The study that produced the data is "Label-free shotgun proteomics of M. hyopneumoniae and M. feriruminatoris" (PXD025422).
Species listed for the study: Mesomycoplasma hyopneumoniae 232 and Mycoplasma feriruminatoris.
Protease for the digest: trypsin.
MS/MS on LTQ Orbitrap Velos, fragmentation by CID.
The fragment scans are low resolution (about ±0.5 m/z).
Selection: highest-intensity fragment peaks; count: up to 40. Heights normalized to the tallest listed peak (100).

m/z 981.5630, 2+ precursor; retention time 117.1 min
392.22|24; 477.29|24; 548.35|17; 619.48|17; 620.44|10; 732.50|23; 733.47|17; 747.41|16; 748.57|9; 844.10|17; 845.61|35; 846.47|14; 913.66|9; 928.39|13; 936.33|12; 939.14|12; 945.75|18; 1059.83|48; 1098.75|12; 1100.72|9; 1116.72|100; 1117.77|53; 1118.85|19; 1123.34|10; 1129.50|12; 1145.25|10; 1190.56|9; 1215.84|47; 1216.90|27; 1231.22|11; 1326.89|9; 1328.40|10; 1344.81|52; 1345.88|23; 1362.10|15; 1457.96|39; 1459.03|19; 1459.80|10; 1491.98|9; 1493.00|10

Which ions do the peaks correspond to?
1116.72 (y11), 1344.81 (y13), 1059.83 (y10), 1215.84 (y12), 1457.96 (y14), 845.61 (y8), 1216.90 (y12 M+1), 392.22 (b3), 477.29 (a4), 732.50 (y7), 1345.88 (y13 M+1), 1459.03 (y14 M+1), 619.48 (y6), 548.35 (y5), 747.41 (b6), 1098.75 (y11-H2O), 748.57 (b6 M+1)

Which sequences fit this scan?
YIDIIEVGTILLASEGKK
Confidence: 99%
Also possible: none found

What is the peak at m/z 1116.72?
m/z: 1116.72 | Ion: y11 | Description: the last 11 residues (GTILLASEGKK), charge 1+